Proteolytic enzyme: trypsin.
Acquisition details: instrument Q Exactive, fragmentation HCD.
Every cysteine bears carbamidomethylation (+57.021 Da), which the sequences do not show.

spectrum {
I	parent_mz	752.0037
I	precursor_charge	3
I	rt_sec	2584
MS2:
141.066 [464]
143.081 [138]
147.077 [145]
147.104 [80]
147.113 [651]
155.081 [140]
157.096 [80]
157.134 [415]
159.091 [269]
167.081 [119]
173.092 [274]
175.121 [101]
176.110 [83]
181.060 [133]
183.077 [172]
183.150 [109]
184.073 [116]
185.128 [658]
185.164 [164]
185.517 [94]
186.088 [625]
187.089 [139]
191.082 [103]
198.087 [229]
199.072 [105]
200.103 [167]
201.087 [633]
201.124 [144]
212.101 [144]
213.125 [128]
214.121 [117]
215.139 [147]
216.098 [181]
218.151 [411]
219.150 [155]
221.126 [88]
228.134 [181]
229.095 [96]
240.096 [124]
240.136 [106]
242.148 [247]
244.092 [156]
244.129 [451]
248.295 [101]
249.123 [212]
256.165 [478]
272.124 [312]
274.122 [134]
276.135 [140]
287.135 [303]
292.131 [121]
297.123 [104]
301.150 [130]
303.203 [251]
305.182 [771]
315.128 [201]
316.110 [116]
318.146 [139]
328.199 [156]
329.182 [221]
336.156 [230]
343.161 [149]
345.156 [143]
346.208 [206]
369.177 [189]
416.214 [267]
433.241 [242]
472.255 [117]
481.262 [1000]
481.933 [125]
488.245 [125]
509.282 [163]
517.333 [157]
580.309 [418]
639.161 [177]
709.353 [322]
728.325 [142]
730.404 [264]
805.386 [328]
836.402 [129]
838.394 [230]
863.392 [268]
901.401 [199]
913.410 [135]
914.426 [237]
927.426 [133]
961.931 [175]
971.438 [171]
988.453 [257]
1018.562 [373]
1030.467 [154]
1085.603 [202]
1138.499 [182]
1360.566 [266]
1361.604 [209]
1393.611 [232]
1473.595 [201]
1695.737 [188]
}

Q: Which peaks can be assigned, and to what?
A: {"147.113": "y1", "218.151": "y2", "305.182": "y3", "433.241": "y4", "580.309": "y5", "709.353": "y6", "838.394": "y7", "805.386": "y13++", "913.410": "y15++", "186.088": "b3", "315.128": "b4", "201.124": "y2-NH3", "416.214": "y4-NH3", "961.931": "y16-NH3++", "297.123": "b4-H2O", "287.135": "a4", "472.255": "int(DSLR)", "159.091": "imm(W)", "187.089": "b3 isotope"}

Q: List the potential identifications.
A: GGAENTDSLRDWNEEFQSAK - confident

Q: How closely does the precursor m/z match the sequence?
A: Calculated m/z: 752.0051; error: -1.8 ppm.

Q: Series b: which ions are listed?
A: b3 and b4.